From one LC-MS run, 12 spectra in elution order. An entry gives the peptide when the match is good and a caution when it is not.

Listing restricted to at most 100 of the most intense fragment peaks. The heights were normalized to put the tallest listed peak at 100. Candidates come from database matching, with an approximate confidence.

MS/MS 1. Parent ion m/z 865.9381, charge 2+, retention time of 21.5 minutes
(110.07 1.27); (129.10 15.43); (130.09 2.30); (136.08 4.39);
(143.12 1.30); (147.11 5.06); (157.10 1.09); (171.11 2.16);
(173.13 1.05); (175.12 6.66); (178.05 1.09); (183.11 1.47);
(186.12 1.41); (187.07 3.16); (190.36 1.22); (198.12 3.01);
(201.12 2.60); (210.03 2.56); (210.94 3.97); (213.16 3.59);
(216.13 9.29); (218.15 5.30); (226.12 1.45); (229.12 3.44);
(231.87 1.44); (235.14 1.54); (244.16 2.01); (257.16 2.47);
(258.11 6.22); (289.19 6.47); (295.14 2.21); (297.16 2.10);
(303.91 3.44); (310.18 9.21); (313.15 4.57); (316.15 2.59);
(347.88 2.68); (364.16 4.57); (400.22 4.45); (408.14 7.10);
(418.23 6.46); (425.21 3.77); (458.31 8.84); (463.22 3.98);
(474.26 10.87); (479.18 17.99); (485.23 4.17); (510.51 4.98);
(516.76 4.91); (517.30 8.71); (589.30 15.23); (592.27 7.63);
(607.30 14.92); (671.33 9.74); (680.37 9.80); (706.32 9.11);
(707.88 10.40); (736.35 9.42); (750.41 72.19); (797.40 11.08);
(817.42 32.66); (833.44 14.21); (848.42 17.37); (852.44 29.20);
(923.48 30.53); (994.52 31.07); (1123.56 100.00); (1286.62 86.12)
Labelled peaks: y1-H2O 129.10, y1-NH3 130.09, immonium Y 136.08, y1 147.11, int(SK-H2O) 198.12, a2 201.12, int(SK) 216.13, y2 218.15, b2 229.12, y3 289.19, b3 316.15, y4-H2O 400.22, y4 418.23, b10-H2O^2 516.76, y5 517.30, b5-H2O 589.30, b5 607.30, y6 680.37, y13^2 707.88, b6 736.35, y8 852.44, y9 923.48, y10 994.52, y11 1123.56, y12 1286.62
Peptide candidates:
1. LDSKYEAATAYVEAAK selected as M+1 | near certain
Precursor neutral mass: 1729.862 Da (M+1 peak)

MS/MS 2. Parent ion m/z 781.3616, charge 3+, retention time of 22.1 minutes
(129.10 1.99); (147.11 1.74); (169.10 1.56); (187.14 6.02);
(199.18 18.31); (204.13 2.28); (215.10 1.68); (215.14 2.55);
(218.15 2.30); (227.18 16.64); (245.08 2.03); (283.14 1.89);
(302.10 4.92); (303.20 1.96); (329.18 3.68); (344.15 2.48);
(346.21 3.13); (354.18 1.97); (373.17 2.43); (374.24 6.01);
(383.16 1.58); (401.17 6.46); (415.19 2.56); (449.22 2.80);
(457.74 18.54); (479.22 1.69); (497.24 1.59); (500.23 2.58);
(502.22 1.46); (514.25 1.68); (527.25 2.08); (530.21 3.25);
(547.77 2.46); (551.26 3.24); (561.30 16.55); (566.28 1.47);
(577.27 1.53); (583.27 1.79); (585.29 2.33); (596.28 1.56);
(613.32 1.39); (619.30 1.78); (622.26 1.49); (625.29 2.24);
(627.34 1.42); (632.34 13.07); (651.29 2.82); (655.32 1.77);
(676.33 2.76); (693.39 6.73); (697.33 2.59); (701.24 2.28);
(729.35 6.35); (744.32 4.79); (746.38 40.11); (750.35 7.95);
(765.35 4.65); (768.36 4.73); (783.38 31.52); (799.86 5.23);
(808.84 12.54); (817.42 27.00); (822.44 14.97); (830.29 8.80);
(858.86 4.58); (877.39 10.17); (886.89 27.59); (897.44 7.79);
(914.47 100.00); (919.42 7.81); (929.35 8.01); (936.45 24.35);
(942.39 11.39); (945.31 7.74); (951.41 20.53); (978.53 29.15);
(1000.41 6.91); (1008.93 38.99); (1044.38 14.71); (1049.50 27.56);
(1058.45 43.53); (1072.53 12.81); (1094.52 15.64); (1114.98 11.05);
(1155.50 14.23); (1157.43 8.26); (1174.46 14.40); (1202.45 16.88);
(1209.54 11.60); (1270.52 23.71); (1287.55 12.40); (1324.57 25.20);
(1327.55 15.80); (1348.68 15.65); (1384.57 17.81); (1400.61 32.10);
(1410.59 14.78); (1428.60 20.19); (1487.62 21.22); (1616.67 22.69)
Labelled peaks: y1-H2O 129.10, y1 147.11, int(PA) 169.10, a2 199.18, int(VD) 215.10, y2 218.15, b2 227.18, int(DE) 245.08, int(PAN) 283.14, int(DEG) 302.10, y3-NH3 329.18, y3 346.21, int(VDEG) 401.17, y9-NH3^2 449.22, y9^2 457.74, y5 561.30, y12-H2O^2 596.28, b6 627.34, y6 632.34, y7-NH3 729.35, y14^2 744.32, y7 746.38, y15^2 808.84, y8 817.42, y17^2 886.89, y9-NH3 897.44, y9 914.47, y18-H2O^2 942.39, y18^2 951.41, y19-NH3^2 1000.41, y19^2 1008.93, y20^2 1058.45, y11 1072.53, y21^2 1114.98, y12 1209.54, b11 1270.52, y13 1324.57, b12 1327.55, a13 1400.61, b13-H2O 1410.59, b13 1428.60, y14 1487.62, y15 1616.67
Peptide candidates:
1. ILVDEGVEYDDGTPANASQQAK, carrying a sodium ion in place of a proton (+21.982 Da) at an undetermined site | very likely
Precursor neutral mass: 2341.063 Da

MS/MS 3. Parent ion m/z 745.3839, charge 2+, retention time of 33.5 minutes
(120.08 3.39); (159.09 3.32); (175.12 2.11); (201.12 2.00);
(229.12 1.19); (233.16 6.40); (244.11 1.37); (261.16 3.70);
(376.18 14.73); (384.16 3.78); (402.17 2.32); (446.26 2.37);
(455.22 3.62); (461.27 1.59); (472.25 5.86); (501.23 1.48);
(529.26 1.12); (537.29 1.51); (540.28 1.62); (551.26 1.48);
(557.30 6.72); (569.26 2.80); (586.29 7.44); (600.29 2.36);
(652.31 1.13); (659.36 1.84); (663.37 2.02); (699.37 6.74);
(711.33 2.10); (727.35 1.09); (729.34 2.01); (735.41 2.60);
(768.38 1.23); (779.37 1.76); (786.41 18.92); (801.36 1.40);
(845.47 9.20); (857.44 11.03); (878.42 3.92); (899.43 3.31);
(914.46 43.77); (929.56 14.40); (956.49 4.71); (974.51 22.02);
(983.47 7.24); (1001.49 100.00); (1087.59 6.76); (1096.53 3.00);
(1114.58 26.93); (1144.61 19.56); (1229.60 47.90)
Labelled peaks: immonium W 159.09, b4-H2O 384.16, b4 402.17, y4 446.26, y6 659.36, y8 845.47, y9-H2O 956.49, y9 974.51, y10 1087.59, y11 1144.61
Peptide candidates:
1. ASWGIEVSNVEAVK selected as M+1 | very likely
Precursor neutral mass: 1488.753 Da (M+1 peak)

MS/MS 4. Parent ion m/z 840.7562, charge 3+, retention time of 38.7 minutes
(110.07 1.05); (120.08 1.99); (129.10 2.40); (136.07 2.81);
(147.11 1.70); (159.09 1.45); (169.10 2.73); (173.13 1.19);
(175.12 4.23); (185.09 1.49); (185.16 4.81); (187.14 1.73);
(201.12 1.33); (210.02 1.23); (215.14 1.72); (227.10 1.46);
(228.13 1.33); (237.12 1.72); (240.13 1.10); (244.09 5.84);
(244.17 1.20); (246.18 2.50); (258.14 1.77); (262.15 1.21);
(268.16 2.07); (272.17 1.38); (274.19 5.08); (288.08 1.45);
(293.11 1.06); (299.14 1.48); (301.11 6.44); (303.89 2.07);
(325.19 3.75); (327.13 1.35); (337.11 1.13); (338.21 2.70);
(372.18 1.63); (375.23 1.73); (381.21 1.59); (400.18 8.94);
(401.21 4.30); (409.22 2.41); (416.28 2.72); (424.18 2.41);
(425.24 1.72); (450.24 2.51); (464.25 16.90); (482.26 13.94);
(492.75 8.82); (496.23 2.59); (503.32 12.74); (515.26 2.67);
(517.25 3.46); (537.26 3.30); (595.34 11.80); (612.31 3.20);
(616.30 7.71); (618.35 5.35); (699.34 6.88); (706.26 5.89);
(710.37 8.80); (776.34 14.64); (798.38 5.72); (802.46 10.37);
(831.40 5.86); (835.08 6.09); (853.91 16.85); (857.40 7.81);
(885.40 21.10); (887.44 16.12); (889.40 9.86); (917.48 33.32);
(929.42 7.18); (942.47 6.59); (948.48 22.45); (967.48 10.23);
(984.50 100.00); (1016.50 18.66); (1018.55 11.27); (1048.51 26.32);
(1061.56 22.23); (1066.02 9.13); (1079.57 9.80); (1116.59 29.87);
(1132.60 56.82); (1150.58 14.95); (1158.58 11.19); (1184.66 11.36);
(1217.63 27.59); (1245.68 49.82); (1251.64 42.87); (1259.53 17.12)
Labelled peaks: immonium Y 136.07, y1 175.12, a2 185.16, y2 262.15, y3 375.23, b4 425.24, y4 503.32, y5 618.35, y7 802.46, y8 917.48, y16^2 942.47, y10 1116.59, y11 1217.63
Peptide candidates:
1. VLPDPNLYM(ox)NETAQDAIDKLSR selected as M+1 | toss-up
2. VLPDPN(deam)LYM(ox)NETAQDAIDKLSR | long shot
3. VLPDPNLYM(ox)N(deam)ETAQDAIDKLSR | long shot
The extra dalton could be deamidation or an isotope peak.
Precursor neutral mass: 2519.247 Da (M+1 peak)

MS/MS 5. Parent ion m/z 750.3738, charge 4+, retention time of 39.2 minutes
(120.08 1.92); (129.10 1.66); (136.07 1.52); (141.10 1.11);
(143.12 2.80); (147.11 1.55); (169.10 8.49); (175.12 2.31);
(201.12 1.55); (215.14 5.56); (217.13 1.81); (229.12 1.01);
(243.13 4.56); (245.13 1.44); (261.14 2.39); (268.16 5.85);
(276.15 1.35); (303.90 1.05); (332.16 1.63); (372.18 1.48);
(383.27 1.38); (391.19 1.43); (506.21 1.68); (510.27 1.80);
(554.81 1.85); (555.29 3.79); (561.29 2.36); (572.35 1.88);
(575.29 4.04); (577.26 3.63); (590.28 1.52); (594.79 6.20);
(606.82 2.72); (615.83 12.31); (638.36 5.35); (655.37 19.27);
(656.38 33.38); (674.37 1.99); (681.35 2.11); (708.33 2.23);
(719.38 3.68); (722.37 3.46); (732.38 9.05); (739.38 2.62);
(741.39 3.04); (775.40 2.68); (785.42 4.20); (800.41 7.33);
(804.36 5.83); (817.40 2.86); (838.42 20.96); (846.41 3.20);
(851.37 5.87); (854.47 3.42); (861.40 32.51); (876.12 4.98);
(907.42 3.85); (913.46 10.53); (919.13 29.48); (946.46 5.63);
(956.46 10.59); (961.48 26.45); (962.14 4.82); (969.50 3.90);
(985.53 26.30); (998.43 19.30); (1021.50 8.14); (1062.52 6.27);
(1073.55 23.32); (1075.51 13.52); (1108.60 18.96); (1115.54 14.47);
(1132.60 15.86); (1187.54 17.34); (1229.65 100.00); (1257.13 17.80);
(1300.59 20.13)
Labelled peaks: y1-H2O 129.10, y1 147.11, a2 215.14, b2 243.13, y2 276.15, b3 372.18, y9^2 594.79, y17^3 681.35, y6 817.40, y14^2 838.42, y22^3 876.12, y23^3 919.13, y7 946.46, b8 956.46, y24^3 962.14, y8 1075.51, y21^2 1257.13
Peptide candidates:
1. IEELDQDLLRPSTLADLEEQRQEEK selected as M+1 | very likely
Precursor neutral mass: 2997.466 Da (M+1 peak)

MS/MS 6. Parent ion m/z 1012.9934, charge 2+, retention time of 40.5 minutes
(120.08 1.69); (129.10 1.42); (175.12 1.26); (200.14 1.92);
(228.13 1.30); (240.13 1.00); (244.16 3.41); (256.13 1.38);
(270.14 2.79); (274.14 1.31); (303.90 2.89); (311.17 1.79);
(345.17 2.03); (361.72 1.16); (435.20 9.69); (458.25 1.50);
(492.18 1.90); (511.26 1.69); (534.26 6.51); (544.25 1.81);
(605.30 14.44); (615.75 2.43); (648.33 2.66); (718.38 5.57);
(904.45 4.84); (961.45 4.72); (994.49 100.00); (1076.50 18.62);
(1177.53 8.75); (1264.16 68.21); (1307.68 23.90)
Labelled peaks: immonium F 120.08, y1-H2O 129.10, y2-H2O 200.14, int(AVG) 228.13, int(SSV-H2O) 256.13, b3-H2O 270.14, int(SSV) 274.14, int(SSVA) 345.17, y4 435.20, b5 458.25, y5 534.26, y6 605.30, y7 718.38, y8 904.45, y10 1076.50
Peptide candidates:
1. ISSVAFNQTGDWIAVGC(cam)AK selected as M+1 | likely
2. ISSVAFN(deam)QTGDWIAVGC(cam)AK | long shot
The extra dalton could be deamidation or an isotope peak.
Precursor neutral mass: 2023.972 Da (M+1 peak)

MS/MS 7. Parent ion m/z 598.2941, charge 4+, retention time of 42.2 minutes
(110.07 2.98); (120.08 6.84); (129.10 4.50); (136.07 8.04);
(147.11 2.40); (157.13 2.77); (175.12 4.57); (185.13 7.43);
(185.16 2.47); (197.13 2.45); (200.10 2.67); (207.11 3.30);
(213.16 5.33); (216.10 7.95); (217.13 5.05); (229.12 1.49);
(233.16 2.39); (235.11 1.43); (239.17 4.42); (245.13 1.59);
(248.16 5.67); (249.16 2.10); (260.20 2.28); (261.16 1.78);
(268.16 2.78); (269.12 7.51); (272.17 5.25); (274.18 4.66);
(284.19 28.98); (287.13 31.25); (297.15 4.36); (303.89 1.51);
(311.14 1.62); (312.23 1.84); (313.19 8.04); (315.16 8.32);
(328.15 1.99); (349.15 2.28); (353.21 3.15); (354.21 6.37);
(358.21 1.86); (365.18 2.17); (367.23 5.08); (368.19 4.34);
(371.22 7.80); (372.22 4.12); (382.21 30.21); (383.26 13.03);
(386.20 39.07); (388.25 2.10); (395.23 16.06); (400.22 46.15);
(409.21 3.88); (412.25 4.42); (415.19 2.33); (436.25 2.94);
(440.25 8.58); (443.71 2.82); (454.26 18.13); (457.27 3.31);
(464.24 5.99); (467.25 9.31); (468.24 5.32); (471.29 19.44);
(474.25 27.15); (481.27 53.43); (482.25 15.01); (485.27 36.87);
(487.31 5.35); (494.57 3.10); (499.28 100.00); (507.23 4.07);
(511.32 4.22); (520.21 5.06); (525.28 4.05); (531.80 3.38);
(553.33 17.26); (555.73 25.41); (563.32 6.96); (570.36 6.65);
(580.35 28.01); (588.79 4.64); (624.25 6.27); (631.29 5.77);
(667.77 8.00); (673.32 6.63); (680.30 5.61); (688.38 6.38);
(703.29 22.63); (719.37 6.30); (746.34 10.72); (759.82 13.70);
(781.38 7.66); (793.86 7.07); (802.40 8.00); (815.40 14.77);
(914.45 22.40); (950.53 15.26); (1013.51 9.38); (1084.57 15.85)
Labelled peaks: immonium H 110.07, immonium F 120.08, y1-H2O 129.10, immonium Y 136.07, y1 147.11, a2 207.11, y4-NH3^2 229.12, b2 235.11, y2 248.16, b3 349.15, y4 474.25, y11-H2O^2 563.32, b11^2 624.25, b12^2 667.77, y6 688.38, b13^2 703.29, y20^3 719.37, b14^2 759.82, y15^2 815.40
Peptide candidates:
1. YANPFPAPVDHSALLATLPETK with a calcium ion in place of two protons (+37.947 Da); the site is not settled | toss-up
Precursor neutral mass: 2389.147 Da

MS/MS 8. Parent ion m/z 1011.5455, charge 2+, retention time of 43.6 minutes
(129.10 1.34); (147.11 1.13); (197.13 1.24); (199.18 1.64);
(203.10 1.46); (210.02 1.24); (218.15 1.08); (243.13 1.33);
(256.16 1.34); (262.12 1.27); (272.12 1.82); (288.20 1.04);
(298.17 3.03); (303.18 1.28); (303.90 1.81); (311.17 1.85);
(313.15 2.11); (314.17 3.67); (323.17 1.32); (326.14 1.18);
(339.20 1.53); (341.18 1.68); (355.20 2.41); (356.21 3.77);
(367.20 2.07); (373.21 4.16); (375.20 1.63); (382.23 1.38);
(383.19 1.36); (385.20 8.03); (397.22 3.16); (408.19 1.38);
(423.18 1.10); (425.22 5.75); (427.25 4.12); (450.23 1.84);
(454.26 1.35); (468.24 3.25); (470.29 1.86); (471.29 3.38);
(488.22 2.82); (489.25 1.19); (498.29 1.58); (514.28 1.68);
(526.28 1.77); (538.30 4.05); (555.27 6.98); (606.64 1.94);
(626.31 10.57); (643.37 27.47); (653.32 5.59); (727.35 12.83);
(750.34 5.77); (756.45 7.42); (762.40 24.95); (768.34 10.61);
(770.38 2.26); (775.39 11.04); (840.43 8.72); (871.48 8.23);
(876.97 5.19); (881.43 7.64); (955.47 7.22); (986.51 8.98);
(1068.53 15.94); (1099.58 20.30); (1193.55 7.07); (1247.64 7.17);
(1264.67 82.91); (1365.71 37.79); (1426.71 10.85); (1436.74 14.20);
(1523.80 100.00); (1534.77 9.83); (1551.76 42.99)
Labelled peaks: y1-H2O 129.10, y1 147.11, a2 199.18, y2 218.15, int(EAA) 272.12, int(LPS) 298.17, int(PSQ) 313.15, int(LEA) 314.17, int(PGGGG) 326.14, b3 356.21, int(LEAA) 385.20, b4 427.25, a5 470.29, b5 498.29, y6 643.37, y7 756.45, y16^2 762.40, y8 871.48, y9 986.51, y10 1099.58, b14-H2O 1247.64, y16 1523.80
Peptide candidates:
1. ILEAAPGGGGVLDDLPSQLAK selected as M+1 | very likely
Precursor neutral mass: 2021.076 Da (M+1 peak)

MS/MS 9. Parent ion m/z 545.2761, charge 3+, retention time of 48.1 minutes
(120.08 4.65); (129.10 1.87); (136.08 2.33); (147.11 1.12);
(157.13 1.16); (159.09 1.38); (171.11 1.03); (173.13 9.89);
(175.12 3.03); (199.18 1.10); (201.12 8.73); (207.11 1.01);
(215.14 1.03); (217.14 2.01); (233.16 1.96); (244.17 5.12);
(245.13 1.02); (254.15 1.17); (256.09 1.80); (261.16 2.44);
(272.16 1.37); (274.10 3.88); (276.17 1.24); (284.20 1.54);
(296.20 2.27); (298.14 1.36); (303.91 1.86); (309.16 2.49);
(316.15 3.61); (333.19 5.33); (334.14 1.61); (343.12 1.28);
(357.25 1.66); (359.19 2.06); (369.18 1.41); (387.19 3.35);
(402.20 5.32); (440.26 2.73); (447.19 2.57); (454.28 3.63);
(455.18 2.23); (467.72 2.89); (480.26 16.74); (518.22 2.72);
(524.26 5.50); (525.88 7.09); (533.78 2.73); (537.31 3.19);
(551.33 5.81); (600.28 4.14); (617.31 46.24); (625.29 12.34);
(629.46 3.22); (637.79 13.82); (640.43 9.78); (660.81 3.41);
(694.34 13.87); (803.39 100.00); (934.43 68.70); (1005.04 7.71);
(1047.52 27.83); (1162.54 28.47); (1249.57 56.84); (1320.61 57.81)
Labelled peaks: immonium F 120.08, immonium W 159.09, a2 173.13, b2 201.12, int(LM-CO) 217.14, int(LM) 245.13, int(SLA-H2O) 254.15, int(ASD-H2O) 256.09, int(SLA) 272.16, int(ASD) 274.10, y2 276.17, b3-H2O 296.20, int(SDL-H2O) 298.14, y5^2 309.16, int(SDL) 316.15, y3 333.19, int(SLAS) 359.19, int(LASD) 387.19, y6^2 402.20, int(MWH) 455.18, y7^2 467.72, y4 480.26, y8^2 524.26, y5-NH3 600.28, y5 617.31, y10^2 625.29, y11^2 660.81, y6 803.39, y7 934.43, y8 1047.52, y9 1162.54, y10 1249.57, y11 1320.61
Peptide candidates:
1. ISLASDLMWHFGSR(me) | likely
Precursor neutral mass: 1632.806 Da

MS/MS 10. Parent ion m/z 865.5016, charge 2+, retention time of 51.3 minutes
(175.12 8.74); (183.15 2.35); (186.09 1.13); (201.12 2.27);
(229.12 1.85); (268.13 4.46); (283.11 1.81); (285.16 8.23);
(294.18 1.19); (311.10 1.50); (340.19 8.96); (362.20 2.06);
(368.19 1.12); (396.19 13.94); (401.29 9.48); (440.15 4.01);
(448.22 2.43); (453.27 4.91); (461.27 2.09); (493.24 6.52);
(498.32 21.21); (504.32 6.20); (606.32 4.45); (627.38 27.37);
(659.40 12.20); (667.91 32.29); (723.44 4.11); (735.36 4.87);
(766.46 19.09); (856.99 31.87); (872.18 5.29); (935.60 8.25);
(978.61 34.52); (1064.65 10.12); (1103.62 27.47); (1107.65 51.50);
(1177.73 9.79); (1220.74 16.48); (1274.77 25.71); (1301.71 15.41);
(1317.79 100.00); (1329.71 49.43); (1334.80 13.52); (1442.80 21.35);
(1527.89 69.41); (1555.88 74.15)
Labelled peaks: y1 175.12, b3-NH3 268.13, b3 285.16, int(PLE) 340.19, a4 368.19, b4 396.19, y3 401.29, int(PLEL) 453.27, b5 493.24, y8^2 498.32, b6 606.32, y5 627.38, y11-NH3^2 659.40, y11^2 667.91, b7 735.36, y6-NH3 766.46, p-NH3^2 856.99, y8-NH3 978.61, b10 1103.62, y9-NH3 1107.65, y10-NH3 1220.74, a12 1301.71, y11-NH3 1317.79, b12 1329.71, y11 1334.80, b13 1442.80, a14 1527.89, b14 1555.88
Peptide candidates:
1. LNGQ(-nh3)PLELVRPELLR | long shot
2. LN(-nh3)GQPLELVRPELLR | long shot
The fragments leave the site open.
Precursor neutral mass: 1728.989 Da

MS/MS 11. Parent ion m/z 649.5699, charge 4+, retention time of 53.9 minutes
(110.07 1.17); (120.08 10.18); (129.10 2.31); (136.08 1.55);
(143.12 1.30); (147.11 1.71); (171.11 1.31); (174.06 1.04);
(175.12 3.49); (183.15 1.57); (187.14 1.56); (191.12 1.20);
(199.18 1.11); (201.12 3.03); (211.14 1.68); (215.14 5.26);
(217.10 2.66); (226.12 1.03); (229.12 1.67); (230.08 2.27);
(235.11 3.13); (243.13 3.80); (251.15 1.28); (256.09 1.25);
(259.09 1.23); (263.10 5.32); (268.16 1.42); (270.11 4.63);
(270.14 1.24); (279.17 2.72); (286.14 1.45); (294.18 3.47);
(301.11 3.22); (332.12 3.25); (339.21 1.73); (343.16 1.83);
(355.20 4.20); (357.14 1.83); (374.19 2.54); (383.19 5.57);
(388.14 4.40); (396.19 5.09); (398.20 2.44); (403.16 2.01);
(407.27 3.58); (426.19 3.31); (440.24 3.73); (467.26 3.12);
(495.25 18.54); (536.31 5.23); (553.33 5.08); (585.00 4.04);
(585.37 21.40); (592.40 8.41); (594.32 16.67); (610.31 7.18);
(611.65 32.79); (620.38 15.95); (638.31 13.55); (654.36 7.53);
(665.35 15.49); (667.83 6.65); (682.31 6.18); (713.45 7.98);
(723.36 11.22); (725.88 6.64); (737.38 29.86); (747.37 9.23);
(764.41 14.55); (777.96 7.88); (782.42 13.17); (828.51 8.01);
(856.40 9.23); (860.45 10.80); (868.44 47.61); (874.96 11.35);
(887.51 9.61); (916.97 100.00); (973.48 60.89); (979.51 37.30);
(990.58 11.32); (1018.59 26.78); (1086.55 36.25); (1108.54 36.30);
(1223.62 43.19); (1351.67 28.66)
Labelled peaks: immonium H 110.07, immonium F 120.08, y1 175.12, int(LP-CO) 183.15, int(LT-CO) 187.14, int(DL-CO) 201.12, int(LP) 211.14, int(LT) 215.14, int(DL) 229.12, int(ND) 230.08, a2 235.11, int(HL) 251.15, b2 263.10, int(LPG) 268.16, int(PGD) 270.11, int(GDL) 286.14, int(AND) 301.11, b3-H2O 332.12, int(NDL) 343.16, int(DLPG) 383.19, int(DSAN) 388.14, b4-H2O 403.16, y3 440.24, y4 553.33, int(PGDLVQ) 610.31, y15^3 611.65, y5 654.36, y10-NH3^2 667.83, y11^2 725.88, y12^2 782.42, y14^2 868.44, y15^2 916.97, y7 973.48, y8 1086.55, y9 1223.62, y10 1351.67
Peptide candidates:
1. FDSANDLPGDLVQHLTW(diox)TLHQR | very likely
Precursor neutral mass: 2594.250 Da

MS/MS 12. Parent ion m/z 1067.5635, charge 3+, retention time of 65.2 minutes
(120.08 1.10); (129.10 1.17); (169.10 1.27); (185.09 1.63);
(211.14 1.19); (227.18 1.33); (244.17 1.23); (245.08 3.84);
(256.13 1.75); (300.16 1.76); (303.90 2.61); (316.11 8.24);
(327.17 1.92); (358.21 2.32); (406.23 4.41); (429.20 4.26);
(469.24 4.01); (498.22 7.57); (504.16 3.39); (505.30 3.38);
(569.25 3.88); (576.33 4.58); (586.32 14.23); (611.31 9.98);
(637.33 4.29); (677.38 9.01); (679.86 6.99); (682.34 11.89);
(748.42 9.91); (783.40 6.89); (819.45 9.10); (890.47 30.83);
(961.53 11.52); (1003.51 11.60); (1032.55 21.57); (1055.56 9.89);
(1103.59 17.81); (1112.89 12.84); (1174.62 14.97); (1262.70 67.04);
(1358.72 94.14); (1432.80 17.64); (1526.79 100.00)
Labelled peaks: immonium F 120.08, y1-H2O 129.10, int(PA) 169.10, int(SP) 185.09, int(PL) 211.14, b2 245.08, int(APS) 256.13, b3 316.11, int(APSA) 327.17, int(PLF) 358.21, y4 406.23, b4 429.20, int(PSAAAA) 469.24, y5 505.30, b6-H2O 569.25, y6 576.33, int(PLFLD) 586.32, y7 677.38, y16^2 679.86, b7-H2O 682.34, y8 748.42, b8-H2O 783.40, y9 819.45, y11 961.53, y12 1032.55, y23-H2O^2 1055.56, y13 1103.59, y14 1174.62, y16 1358.72, y18 1526.79
Peptide candidates:
1. DEALASITSSPLFLDLPAPSAAAAAAATAVSATK selected as M+1 | very likely
Precursor neutral mass: 3199.669 Da (M+1 peak)

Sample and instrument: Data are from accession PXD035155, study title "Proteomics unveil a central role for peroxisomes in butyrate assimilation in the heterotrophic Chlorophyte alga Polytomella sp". Material from Polytomella sp. SAG 198.80 was analysed. Conditions of this sample: strain: SAG 198.80; material: cells; medium: HAP medium with acetate (1 gC/L); time: exponential growth phase. Proteolysis: trypsin. MS/MS acquired on Q Exactive HF.